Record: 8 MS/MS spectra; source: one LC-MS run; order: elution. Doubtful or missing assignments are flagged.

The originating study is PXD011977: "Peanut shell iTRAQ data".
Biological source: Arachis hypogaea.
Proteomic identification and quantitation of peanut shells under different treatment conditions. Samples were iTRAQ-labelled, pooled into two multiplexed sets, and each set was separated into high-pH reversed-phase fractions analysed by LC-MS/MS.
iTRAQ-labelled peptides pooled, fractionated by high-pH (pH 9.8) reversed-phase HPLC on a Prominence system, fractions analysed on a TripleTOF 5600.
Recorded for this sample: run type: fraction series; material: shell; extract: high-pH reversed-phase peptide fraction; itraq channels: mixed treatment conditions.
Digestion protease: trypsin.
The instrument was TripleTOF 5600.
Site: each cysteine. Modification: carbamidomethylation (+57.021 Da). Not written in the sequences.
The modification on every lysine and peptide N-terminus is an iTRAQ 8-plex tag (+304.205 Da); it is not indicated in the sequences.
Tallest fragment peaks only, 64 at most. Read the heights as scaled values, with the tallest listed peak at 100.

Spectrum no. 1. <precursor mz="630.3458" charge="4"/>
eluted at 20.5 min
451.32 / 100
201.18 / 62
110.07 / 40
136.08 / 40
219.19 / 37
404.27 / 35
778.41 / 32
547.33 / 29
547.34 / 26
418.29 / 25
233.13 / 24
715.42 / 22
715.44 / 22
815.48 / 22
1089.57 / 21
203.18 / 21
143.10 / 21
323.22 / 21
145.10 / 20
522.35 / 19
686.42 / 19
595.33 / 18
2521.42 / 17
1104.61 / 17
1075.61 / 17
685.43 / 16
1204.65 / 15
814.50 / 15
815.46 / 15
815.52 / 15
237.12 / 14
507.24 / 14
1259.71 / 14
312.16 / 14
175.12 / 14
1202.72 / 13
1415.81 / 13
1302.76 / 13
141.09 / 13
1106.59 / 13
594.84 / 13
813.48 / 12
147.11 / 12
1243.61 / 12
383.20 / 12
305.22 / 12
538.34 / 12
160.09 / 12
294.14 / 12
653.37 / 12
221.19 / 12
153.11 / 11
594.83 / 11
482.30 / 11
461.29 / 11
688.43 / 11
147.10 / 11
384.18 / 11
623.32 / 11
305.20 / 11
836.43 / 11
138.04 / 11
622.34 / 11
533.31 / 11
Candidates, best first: unassigned
Measured neutral mass: 2517.354 Da

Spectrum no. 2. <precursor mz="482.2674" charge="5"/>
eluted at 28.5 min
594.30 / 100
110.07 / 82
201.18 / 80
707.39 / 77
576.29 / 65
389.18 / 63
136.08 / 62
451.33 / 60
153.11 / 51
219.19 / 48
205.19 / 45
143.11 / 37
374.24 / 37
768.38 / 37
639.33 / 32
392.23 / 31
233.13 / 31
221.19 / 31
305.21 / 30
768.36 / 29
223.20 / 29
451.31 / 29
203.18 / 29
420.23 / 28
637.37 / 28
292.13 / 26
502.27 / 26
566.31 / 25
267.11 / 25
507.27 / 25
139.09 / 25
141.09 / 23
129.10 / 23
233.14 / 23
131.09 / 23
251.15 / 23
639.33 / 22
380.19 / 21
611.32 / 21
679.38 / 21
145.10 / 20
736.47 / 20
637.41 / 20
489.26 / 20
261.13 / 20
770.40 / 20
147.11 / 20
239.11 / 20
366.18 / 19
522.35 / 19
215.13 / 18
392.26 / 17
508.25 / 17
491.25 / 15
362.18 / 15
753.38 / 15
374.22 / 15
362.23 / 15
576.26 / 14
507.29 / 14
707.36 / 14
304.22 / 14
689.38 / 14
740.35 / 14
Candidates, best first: no reliable match
Measured neutral mass: 2406.301 Da

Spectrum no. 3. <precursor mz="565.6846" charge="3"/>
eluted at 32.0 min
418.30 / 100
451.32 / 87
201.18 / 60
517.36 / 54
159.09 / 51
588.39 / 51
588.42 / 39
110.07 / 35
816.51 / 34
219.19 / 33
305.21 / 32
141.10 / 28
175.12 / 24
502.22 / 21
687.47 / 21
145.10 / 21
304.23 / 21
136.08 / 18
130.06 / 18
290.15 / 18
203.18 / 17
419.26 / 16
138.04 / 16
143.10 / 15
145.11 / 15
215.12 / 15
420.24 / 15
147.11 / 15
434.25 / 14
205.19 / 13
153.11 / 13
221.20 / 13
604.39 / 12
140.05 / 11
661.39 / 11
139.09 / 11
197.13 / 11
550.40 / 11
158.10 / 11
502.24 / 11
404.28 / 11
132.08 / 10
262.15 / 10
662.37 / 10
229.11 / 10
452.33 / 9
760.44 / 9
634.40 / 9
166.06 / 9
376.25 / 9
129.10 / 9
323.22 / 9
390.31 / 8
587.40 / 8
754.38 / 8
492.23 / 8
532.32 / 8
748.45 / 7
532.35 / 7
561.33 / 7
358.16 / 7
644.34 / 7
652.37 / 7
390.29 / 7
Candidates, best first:
1. IVAVELDTVK, moderate
Measured neutral mass: 1694.032 Da
Fragment ions: 358.16 (ELD internal); 418.30 (b(1)); 451.32 (y(1)); 517.36 (b(2)); 634.40 (y(3)-17); 687.47 (b(4)); 748.45 (y(4)-18); 816.51 (b(5))

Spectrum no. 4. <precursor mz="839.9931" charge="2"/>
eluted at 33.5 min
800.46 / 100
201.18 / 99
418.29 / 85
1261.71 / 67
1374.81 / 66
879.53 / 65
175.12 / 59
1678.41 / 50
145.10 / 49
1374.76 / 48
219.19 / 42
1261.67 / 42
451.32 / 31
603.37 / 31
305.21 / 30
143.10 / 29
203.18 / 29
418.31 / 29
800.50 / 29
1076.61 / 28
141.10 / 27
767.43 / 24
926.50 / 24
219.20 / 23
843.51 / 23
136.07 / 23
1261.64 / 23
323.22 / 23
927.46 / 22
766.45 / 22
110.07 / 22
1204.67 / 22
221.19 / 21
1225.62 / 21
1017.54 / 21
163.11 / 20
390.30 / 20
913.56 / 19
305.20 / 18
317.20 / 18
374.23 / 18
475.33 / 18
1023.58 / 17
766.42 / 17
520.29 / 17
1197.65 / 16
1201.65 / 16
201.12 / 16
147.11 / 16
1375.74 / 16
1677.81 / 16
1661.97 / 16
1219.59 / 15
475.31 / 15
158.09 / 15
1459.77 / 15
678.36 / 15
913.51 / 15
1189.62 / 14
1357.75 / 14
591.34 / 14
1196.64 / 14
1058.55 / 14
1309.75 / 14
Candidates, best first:
1. LGQYIPISGGTLR, strong
Formula: C69[13C]7H127N20[15N]O21
Intensity explained: 35%
Measured neutral mass: 1677.972 Da
Fragment ions: 136.07 (imm Y); 158.09 (y(1)-17); 175.12 (y(1)); 305.21 (whole tag); 390.30 (a(1)); 418.29 (b(1)); 603.37 (b(3)); 766.45 (b(4)); 800.46 (y(8)); 879.53 (b(5)); 913.56 (y(9)); 1076.61 (y(10)); 1204.67 (y(11)); 1261.71 (y(12)); 1374.76 (b(11)-17)

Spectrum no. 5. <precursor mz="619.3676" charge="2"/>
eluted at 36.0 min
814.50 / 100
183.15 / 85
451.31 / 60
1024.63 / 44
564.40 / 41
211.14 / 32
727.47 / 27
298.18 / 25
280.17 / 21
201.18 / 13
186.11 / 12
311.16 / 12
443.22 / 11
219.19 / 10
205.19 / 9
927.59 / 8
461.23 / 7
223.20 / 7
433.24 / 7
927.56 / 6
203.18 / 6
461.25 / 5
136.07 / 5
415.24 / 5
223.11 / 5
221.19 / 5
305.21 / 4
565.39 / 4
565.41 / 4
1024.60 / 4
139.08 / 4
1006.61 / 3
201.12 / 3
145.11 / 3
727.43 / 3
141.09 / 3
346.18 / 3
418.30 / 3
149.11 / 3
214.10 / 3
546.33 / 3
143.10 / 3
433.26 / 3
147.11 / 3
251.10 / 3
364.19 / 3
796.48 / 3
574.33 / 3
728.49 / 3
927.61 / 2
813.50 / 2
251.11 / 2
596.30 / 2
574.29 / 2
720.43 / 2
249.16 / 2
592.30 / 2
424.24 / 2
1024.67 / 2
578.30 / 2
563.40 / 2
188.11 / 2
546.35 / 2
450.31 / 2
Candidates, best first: none found
Measured neutral mass: 1236.721 Da

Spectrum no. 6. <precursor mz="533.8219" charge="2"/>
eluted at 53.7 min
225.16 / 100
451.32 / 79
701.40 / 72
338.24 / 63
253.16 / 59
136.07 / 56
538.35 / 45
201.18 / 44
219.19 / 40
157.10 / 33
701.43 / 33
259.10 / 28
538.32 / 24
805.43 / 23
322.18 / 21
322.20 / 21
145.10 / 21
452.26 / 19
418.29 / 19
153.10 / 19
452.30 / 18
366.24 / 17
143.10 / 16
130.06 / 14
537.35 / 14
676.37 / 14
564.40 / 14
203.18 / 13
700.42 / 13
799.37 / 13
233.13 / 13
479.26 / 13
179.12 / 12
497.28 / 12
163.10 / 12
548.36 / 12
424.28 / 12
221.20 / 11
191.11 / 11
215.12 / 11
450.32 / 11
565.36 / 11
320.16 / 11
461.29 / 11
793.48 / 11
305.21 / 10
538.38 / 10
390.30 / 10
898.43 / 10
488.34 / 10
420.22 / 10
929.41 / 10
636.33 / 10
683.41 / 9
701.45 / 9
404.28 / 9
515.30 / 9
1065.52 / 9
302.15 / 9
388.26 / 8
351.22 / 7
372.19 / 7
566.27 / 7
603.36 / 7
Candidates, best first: unknown
Measured neutral mass: 1065.629 Da

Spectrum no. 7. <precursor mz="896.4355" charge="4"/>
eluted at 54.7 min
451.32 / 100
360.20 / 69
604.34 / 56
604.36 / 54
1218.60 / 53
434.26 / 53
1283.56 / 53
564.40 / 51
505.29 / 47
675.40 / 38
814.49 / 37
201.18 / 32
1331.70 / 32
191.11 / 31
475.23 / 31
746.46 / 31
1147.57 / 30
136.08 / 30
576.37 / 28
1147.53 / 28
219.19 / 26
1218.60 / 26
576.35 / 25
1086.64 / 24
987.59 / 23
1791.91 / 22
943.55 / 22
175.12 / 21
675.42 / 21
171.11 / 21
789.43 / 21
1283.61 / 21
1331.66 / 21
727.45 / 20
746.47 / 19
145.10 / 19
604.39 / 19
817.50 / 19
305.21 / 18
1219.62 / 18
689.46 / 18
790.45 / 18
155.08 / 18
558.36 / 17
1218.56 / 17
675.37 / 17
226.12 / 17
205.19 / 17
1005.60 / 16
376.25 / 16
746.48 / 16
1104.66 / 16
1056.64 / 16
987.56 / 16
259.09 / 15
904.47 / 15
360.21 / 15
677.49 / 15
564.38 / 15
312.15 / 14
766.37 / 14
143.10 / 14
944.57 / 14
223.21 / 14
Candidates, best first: none found
Measured neutral mass: 3581.713 Da

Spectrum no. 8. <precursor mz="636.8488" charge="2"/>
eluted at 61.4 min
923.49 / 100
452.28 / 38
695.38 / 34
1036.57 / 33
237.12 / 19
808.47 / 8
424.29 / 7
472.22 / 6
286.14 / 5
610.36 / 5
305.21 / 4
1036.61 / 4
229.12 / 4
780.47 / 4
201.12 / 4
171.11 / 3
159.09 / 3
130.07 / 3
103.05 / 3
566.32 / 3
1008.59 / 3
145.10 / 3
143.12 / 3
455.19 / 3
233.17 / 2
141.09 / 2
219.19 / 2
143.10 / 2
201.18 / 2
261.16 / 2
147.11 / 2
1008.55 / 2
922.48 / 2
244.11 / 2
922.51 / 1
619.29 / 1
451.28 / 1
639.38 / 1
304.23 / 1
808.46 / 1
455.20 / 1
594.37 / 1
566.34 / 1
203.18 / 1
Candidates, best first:
1. FWGIDLFA, moderate
Measured neutral mass: 1271.683 Da
Fragment ions: 143.12 (GI-28 internal); 159.09 (imm W); 171.11 (GI internal); 201.12 (ID-28 internal); 229.12 (ID internal); 233.17 (LF-28 internal); 237.12 (y(2)); 244.11 (WG internal); 261.16 (LF internal); 286.14 (GID internal); 305.21 (whole tag); 424.29 (a(1)); 452.28 (b(1)); 472.22 (WGID internal); 610.36 (a(2)); 695.38 (b(3)); 780.47 (a(4)); 808.47 (b(4)); 923.49 (b(5)); 1036.57 (b(6))